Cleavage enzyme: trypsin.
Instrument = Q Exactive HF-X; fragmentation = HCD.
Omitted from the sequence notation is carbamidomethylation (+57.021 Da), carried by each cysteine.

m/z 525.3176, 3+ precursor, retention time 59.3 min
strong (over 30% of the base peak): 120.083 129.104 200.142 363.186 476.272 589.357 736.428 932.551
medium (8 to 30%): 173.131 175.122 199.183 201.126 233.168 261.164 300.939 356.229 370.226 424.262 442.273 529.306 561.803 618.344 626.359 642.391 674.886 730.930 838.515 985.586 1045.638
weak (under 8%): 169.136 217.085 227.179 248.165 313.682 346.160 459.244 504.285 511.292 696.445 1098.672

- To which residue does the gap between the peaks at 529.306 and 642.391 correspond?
  The distance between the peaks is 113.085, which fits the residue mass of leucine or isoleucine (L/I), 113.084.

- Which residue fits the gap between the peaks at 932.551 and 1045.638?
  Between the peaks lies a gap of 113.087, matching leucine or isoleucine (L/I), for which the residue mass is 113.084.

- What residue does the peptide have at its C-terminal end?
  Arginine, i.e. R.

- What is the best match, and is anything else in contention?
  1) LSEAKLPVFLLGMR (near certain, 99%)

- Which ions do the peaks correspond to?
  Imm-F (120.083) | a(2) (173.131) | y(1) (175.122) | internal LL-CO (199.183) | internal AK (200.142) | b(2) (201.126) | internal SE (217.085) | internal LL (227.179) | internal FL-CO (233.168) | internal FL (261.164) | y(3)-NH3 (346.160) | y(3) (363.186) | b(7)++ (370.226) | internal EAKL (442.273) | y(4)-NH3 (459.244) | y(4) (476.272) | b(5)-H2O (511.292) | b(5) (529.306) | y(5) (589.357) | b(6) (642.391) | y(13)++ (730.930) | y(6) (736.428) | b(8) (838.515) | y(8) (932.551) | b(9) (985.586) | y(9) (1045.638) | b(10) (1098.672)

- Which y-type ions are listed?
  y1, y3, y4, y5, y6, y8, y9 and y13.

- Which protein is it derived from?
  Acetolactate synthase AlsS (CNY62_11360, A0A1D2LI52, Brochothrix thermosphacta), residues 206 to 219; it is shared, with other genes numbering 1.

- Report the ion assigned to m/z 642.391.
  The peak at m/z 642.391 is assigned to b(6), which represents the first 6 residues (LSEAKL), charge 1+.